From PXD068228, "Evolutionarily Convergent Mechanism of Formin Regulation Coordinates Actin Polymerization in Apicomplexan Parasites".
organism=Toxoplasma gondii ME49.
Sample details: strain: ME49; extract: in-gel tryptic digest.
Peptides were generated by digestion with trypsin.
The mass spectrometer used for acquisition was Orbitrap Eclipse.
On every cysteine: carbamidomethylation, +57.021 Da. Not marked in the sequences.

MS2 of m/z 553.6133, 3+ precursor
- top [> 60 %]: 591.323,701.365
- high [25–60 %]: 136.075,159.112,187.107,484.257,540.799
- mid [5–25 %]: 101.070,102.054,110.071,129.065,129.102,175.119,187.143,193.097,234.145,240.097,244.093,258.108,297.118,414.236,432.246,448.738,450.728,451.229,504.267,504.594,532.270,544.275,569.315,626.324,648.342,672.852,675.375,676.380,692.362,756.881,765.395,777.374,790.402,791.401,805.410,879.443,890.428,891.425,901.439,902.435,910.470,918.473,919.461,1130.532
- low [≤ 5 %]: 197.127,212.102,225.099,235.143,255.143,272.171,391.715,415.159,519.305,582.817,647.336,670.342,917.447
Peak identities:
175.119	y1
272.171	y2
626.324	y5
391.715	y6++
448.738	y7++
484.257	y8++
540.799	y9++
591.323	y10++
672.852	y11++
701.365	y12++
765.395	y13++
258.108	b2
255.143	y2-NH3
879.443	y7-NH3
692.362	y12-H2O++
756.881	y13-NH3++
240.097	b2-H2O
297.118	b3-H2O
102.054	a1
101.070	immonium Q
136.075	immonium Y
First choice: EQGYTLANRPEQPR
Match probability: 99%
Modified residues: none
Precursor mass error: +0.5 ppm
Explained intensity: 47%
Source protein: Translation initiation factor eIF2B subunit gamma (TGME49_216260, A0A125YNU3)